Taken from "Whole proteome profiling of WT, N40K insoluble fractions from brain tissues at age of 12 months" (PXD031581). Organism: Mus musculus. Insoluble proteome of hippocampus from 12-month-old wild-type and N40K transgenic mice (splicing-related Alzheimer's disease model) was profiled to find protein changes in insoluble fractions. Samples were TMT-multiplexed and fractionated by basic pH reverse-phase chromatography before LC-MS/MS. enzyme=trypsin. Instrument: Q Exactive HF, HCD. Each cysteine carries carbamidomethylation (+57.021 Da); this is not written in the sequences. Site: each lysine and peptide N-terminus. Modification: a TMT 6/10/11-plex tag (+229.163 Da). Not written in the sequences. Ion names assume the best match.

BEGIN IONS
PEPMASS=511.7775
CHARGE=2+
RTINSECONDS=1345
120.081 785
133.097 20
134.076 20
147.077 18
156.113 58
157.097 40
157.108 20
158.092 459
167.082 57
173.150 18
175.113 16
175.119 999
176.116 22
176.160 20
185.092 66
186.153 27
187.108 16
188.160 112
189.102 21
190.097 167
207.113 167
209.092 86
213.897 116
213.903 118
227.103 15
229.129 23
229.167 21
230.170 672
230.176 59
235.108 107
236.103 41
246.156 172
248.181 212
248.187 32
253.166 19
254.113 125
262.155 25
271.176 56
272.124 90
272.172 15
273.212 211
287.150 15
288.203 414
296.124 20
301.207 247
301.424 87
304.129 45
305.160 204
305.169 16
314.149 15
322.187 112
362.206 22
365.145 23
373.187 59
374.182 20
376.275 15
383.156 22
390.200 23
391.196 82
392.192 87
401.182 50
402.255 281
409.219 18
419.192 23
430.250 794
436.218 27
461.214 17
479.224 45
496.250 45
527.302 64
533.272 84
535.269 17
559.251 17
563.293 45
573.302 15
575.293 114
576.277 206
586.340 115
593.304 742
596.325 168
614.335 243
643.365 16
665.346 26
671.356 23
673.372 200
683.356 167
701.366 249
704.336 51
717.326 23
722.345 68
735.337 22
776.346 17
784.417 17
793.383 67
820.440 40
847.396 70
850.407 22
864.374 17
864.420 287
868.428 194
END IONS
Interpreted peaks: F immonium at 120.081 | int(PS-28) at 157.097 | y1-18 at 157.108 | y1-17 at 158.092 | int(PS-18) at 167.082 | y1 at 175.119 | int(PS) at 185.092 | int(SF-28) at 207.113 | int(EP-18) at 209.092 | int(EP) at 227.103 | whole tag at 230.170 | int(SF) at 235.108 | int(PSS-18) at 254.113 | int(PSS) at 272.124 | a1 at 273.212 | b1 at 301.207 | y2-17 at 305.160 | y2 at 322.187 | y3-17 at 392.192 | a2 at 402.255 | y3 at 409.219 | int(PSSF) at 419.192 | b2 at 430.250 | y4-17 at 479.224 | y4 at 496.250 | b3 at 527.302 | y5-18 at 575.293 | y5-17 at 576.277 | a4 at 586.340 | y5 at 593.304 | b4-18 at 596.325 | b4 at 614.335 | a5 at 673.372 | b5-18 at 683.356 | b5 at 701.366 | y6-18 at 704.336 | y6 at 722.345
Possible sequences:
- AEPSSFR | very high, 99%
Molecular formula: C42[13C]4H72N11[15N]O14 | Calculated mass: 1021.5395 Da | Mass error: +0.9 ppm | Bond coverage: 6 of 6 | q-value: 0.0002 | From protein: Phosphoethanolamine/phosphocholine phosphatase (Phospho1, Q8R2H9) | Species: Mus musculus | Observed mass: 1021.540 Da | Order not fixed by the main ion series: none